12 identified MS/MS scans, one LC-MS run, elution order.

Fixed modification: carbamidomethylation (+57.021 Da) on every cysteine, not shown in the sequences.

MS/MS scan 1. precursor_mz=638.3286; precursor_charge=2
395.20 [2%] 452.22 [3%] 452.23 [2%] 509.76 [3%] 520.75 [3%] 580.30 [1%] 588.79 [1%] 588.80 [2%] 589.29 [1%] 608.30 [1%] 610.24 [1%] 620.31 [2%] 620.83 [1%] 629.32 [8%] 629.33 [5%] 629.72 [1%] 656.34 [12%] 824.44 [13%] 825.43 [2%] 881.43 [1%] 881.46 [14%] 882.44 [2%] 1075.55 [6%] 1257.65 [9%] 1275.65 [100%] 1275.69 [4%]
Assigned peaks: 656.34 y8, 824.44 y10 +PA, 881.46 y11 +G, 509.76 y12(2+) +H, 1075.55 y13 +G, 588.80 y14(2+) +T, 395.20 b4, 452.23 b5 +G, 620.31 b7 +PA, 629.33 parent-18(2+), 1275.65 parent
Peptide call: VTGHGPAPAGGGAAR
Confidence: highly likely
Close rivals: n/a

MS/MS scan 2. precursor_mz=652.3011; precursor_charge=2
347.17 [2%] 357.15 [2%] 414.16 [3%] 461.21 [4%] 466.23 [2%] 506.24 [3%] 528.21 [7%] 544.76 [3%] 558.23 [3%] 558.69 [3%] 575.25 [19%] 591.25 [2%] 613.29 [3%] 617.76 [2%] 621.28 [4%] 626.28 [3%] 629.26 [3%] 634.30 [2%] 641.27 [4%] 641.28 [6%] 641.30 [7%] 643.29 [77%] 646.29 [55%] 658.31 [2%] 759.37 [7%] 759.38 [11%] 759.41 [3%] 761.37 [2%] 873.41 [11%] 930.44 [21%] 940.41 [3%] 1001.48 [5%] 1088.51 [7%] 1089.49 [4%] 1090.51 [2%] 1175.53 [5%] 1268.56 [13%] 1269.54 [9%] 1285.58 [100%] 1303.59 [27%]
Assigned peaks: 461.21 y4, 575.25 y5 +N, 646.29 y6 +A, 759.38 y7 +L, 873.41 y8 +N, 930.44 y9 +G, 1001.48 y10 +A, 1088.51 y11 +S, 544.76 y11(2+), 1175.53 y12 +S, 658.31 b7, 558.23 y5-17, 629.26 y6-17, 414.16 b5-17, 528.21 b6-17, 641.28 b7-17, 940.41 b10-18, 643.29 parent-18(2+), 1303.59 parent
Peptide call: QSSAGNLANDNGR
Confidence: almost certain
Close rivals: n/a

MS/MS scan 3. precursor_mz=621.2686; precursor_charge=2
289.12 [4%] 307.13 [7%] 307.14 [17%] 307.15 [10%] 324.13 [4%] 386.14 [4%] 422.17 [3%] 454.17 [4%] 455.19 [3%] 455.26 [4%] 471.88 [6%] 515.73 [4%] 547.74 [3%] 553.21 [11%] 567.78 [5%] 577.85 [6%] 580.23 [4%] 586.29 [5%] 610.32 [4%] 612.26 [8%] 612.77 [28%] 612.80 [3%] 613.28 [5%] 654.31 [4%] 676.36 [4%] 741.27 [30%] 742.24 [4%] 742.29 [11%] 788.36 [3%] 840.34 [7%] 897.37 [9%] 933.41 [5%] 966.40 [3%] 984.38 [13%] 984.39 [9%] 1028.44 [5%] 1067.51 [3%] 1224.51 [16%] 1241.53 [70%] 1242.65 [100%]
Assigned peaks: 307.14 y2 +CK, 422.17 y3 +D, 553.21 y4 +M, 741.27 y6 +GM, 840.34 y7 +V, 897.37 y8 +G, 984.39 y9 +S, 966.40 y9-18, 547.74 y10-18(2+), 612.26 parent-18(2+), 612.77 parent-17(2+), 1241.53 parent
Peptide call: EKSGVGMMDCK
Confidence: almost certain
Close rivals: n/a

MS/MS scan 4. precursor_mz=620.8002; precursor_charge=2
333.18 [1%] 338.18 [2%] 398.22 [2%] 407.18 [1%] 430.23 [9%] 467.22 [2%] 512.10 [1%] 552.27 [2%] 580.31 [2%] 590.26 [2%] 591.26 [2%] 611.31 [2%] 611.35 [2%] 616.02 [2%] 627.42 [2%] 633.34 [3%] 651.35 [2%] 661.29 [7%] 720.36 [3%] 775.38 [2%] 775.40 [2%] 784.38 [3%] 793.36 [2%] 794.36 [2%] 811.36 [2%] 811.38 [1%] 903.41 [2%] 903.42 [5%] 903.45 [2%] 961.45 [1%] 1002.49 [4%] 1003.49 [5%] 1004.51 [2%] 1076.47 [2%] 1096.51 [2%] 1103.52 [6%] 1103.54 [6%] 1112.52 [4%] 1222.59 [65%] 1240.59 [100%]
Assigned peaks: 333.18 y3 +ADK, 430.23 y4 +P, 590.26 y5 +C, 661.29 y6 +A, 903.42 y8 +EL, 1002.49 y9 +V, 1103.54 y10 +T, 552.27 y10(2+), 338.18 b3 +HTV, 467.22 b4 +E, 580.31 b5 +L, 651.35 b6 +A, 811.38 b7 +C, 633.34 b6-18, 793.36 b7-18, 961.45 b9-18, 1076.47 b10-18, 1240.59 parent
Peptide call: HTVELACPADK
Confidence: almost certain
Close rivals: n/a

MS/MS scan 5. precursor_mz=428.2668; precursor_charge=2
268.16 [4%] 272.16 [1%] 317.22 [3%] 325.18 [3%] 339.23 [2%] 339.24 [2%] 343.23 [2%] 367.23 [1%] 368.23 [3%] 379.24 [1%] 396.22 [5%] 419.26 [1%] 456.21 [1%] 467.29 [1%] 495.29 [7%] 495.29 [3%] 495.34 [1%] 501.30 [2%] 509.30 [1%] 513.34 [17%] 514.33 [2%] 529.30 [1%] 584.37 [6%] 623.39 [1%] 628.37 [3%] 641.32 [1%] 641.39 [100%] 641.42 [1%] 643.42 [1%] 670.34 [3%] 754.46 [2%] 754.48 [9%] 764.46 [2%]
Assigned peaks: 317.22 y3 +AVK, 513.34 y5 +PV, 584.37 y6 +A, 641.39 y7 +G, 754.48 y8 +L, 272.16 b3 +TLG, 325.18 b4-18, 419.26 parent-18(2+), 268.16 internal-APV, 367.23 internal-PVAV
Peptide call: TLGAPVAVK
Confidence: almost certain
Close rivals: n/a

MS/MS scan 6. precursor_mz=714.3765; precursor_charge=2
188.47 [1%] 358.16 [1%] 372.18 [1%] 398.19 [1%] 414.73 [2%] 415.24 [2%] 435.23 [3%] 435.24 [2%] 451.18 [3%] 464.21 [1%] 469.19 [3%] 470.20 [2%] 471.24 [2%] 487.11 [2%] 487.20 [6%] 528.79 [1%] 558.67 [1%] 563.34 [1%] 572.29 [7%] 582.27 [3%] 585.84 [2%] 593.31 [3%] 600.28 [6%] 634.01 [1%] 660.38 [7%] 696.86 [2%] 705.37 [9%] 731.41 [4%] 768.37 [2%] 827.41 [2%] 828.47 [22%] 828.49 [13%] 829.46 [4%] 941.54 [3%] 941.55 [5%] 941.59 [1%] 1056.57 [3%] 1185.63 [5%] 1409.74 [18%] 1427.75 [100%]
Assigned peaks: 435.23 y3 +PYR, 660.38 y5 +PK, 731.41 y6 +A, 828.47 y7 +P, 414.73 y7(2+), 941.55 y8 +L, 1056.57 y9 +D, 528.79 y9(2+), 1185.63 y10 +E, 593.31 y10(2+), 372.18 b3 +ELE, 487.20 b4 +D, 600.28 b5 +L, 768.37 b7 +PA, 469.19 b4-18, 582.27 b5-18, 572.29 a5, 705.37 parent-18(2+), 1427.75 parent, 358.16 internal-LED, 471.24 internal-LEDL
Peptide call: ELEDLPAPKPYR
Confidence: almost certain
Close rivals: n/a

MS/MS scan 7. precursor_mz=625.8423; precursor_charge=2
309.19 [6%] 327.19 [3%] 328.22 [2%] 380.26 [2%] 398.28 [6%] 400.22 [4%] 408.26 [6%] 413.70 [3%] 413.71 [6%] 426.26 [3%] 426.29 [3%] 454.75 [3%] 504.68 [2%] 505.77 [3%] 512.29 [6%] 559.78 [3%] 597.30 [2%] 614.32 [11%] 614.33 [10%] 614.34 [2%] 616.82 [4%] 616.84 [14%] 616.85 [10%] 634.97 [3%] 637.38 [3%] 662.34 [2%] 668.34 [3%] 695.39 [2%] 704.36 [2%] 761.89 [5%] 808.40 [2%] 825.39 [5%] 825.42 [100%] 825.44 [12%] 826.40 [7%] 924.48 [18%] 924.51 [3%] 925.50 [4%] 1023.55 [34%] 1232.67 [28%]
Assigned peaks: 614.33 y6, 825.42 y8 +PN, 924.48 y9 +V, 1023.55 y10 +V, 512.29 y10(2+), 426.26 b4, 637.38 b6 +PN, 597.30 y6-17, 808.40 y8-17, 309.19 b3-18, 408.26 b4-18, 616.84 parent-18(2+)
Peptide call: QVVVPNPDVAGR
Confidence: highly likely
Close rivals: n/a

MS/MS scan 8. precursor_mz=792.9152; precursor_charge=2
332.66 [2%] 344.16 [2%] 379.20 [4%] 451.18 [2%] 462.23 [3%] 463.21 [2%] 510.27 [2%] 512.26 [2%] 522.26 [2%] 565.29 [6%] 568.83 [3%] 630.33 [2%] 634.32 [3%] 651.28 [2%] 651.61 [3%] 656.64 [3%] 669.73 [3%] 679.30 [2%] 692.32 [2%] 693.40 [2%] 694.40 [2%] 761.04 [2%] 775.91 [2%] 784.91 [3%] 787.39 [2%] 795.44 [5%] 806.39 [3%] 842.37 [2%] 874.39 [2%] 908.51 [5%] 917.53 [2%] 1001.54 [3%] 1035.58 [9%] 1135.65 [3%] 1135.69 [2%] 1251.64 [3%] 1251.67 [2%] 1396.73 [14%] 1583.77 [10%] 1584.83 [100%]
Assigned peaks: 565.29 y5, 693.40 y6 +K, 1035.58 y9 +QLT, 1396.73 y12 +FDV, 451.18 b4, 1584.83 parent
Peptide call: STFDVQLTKPGTYK
Confidence: highly likely
Close rivals: n/a

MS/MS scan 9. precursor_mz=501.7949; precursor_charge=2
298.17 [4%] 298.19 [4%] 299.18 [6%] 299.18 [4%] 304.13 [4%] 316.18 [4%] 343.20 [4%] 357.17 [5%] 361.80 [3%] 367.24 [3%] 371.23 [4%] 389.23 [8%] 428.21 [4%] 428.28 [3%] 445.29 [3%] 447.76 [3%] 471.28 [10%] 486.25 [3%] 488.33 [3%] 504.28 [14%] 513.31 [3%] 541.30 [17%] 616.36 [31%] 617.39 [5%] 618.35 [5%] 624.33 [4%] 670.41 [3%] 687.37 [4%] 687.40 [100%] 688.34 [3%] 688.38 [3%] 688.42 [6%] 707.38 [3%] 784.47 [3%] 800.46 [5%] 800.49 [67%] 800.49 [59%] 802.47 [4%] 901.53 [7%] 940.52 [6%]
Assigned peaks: 389.23 y3 +ELK, 616.36 y5 +IN, 687.40 y6 +A, 800.49 y7 +L, 901.53 y8 +T, 316.18 b3 +TTL, 371.23 y3-18, 486.25 y4-17, 298.17 b3-18, 357.17 internal-INE, 428.21 internal-AINE
Peptide call: TTLAINELK
Confidence: almost certain
Close rivals: n/a

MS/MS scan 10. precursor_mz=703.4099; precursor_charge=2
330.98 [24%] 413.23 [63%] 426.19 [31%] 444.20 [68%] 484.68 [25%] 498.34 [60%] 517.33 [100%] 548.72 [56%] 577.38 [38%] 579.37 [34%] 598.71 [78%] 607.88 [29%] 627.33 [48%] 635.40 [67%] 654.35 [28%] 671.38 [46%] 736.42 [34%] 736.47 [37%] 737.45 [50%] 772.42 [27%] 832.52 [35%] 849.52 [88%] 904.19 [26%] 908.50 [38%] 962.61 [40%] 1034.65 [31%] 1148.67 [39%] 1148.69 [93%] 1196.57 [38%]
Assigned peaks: 498.34 y4, 635.40 y5 +H, 849.52 y7 +LT, 962.61 y8 +I, 517.33 y9(2+) +A, 1148.67 y10 +D, 444.20 b5, 426.19 b5-18, 413.23 internal-DAIL
Peptide call: SAVDAILTHPLIR
Confidence: almost certain
Close rivals: n/a

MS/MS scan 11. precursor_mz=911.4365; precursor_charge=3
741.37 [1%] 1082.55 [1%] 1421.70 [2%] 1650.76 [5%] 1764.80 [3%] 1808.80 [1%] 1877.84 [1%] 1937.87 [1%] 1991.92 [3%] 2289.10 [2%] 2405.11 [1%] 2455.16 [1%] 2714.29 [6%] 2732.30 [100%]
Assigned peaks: 1650.76 y14, 1764.80 y15 +N, 1991.92 y17 +LN, 2289.10 y20 +PSI, 741.37 b7, 1082.55 b10 +LNN, 1421.70 b13 +PQN, 1808.80 b16 +EEE, 1937.87 b17 +E, 2455.16 b22, 2732.30 parent
Peptide call: AEKDPSILNNPQNEEEEALYAVMK
Confidence: highly likely
Close rivals: n/a

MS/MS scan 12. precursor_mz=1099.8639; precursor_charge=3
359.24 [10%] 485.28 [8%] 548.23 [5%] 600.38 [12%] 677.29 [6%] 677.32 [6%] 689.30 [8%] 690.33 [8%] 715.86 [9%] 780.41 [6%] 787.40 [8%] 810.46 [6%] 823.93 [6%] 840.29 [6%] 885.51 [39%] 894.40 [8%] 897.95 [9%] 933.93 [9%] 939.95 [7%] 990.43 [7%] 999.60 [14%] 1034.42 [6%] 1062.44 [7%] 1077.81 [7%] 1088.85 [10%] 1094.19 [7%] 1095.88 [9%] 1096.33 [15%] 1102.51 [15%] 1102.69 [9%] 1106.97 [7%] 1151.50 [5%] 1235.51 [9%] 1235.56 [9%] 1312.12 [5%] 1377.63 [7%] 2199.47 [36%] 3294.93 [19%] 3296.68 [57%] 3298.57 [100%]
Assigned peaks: 359.24 y3 +ALR, 600.38 y6 +LGA, 885.51 y9 +GDI, 823.93 y18(2+), 548.23 b5, 677.29 b6 +E, 1106.97 b21(2+), 1235.56 b24(2+) +SLG, 990.43 b18-18(2+), 1034.42 b19-17(2+), 1062.44 b20-18(2+), 1094.19 parent-17(3+)
Peptide call: SLEM(+15.99)AEEKEAIEQFGSSDSGASLGDILGAALR
Confidence: highly likely
Close rivals: n/a

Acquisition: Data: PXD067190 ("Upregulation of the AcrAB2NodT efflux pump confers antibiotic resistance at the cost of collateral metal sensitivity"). The sample was sourced from Caulobacter vibrioides. Exponential cultures treated 1 h with 190 µM CuSO4, fixed in paraformaldehyde, lysed by cell disruption with SDS; FASP digestion; nanoElute C18 nano-LC on timsTOF Pro with PASEF acquisition. Digested with trypsin. MS/MS acquired on timsTOF Pro.